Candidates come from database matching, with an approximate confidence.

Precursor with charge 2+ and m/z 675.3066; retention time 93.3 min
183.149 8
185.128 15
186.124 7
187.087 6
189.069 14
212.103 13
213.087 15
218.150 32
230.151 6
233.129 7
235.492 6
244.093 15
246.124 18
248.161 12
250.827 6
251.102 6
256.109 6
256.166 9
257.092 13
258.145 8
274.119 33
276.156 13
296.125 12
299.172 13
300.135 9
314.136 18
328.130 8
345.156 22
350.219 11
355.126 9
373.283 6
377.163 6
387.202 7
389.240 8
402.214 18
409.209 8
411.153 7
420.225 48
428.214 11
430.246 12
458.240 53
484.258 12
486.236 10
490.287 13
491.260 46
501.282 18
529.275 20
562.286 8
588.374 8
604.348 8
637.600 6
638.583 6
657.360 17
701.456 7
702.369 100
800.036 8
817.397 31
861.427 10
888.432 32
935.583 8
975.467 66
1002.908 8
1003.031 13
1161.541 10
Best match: GMWSADPDTIEK
Assignment confidence: 99%
Other candidates: none
Modified residues: none | Calculated monoisotopic mass: 1348.5969 Da | Bonds covered: 8 of 11 | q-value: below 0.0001 | Protein: magnesium chelatase (CT1955, H2VFJ5) | Location: 1267-1278 | Measured neutral mass: 1348.599 Da | Stretches of unproven order: G1-M2, P7-D8, E11-K12
Explained peaks: y2 at 276.156, y3 at 389.240, y4 at 490.287, y6 at 702.369, y7 at 817.397, y8 at 888.432, y9 at 975.467, y10 at 1161.541, b2 at 189.069, y2-H2O at 258.145, internal-PDT-H2O at 296.125, internal-PDT at 314.136, internal-WSA at 345.156

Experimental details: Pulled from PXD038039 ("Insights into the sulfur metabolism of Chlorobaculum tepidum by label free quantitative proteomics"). The sample is from Chlorobaculum tepidum TLS. Sample details: material: whole cell lysate; time: 40 hours post incubation. Proteins were digested with trypsin. The fragments were produced by HCD.